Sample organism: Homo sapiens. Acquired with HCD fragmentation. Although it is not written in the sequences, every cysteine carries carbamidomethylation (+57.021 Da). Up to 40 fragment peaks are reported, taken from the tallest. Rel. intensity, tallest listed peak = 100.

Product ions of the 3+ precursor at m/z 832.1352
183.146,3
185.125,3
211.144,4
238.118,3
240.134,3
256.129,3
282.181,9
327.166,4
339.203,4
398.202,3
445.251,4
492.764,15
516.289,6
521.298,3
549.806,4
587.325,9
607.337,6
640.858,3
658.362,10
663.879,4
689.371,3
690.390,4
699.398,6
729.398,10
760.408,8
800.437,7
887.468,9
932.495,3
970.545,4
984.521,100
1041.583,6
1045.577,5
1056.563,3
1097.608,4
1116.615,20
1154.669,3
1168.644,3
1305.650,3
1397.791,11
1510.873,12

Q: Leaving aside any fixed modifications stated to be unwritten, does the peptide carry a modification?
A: No.

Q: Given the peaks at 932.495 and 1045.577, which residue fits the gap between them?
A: Taking the difference yields 113.082, in agreement with leucine or isoleucine (L/I), residue mass 113.084.

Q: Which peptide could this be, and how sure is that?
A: GLSVPNVHGALAPLAIPSAAAAAAAAGR (confident)

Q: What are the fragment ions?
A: int. PL at 211.144, int. PSA-H2O at 238.118, b3-H2O+ at 240.134, int. PSA at 256.129, int. LAP at 282.181, int. PSAA at 327.166, b4-H2O+ at 339.203, int. SVPN at 398.202, y5+ at 445.251, y12++ at 492.764, y6+ at 516.289, b12-H2O++ at 549.806, y7+ at 587.325, b13++ at 607.337, y8+ at 658.362, b14++ at 663.879, b15-H2O++ at 690.390, b15++ at 699.398, y9+ at 729.398, y10+ at 800.437, y11+ at 887.468, b10+ at 932.495, y12+ at 984.521, b11+ at 1045.577, y13+ at 1097.608, b12+ at 1116.615, y14+ at 1168.644, b15+ at 1397.791, b16+ at 1510.873

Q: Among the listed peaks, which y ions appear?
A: y5, y6, y7, y8, y9, y10, y11, y12, y13 and y14.

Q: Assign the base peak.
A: The ion y12+ gives the peak at m/z 984.521; it corresponds to the last 12 residues (PSAAAAAAAAGR), charge 1+.

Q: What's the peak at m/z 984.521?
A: m/z 984.521 = y12+; the last 12 residues (PSAAAAAAAAGR), charge 1+.

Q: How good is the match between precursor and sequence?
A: Theoretical m/z = 832.1345, thus error = +0.9 ppm.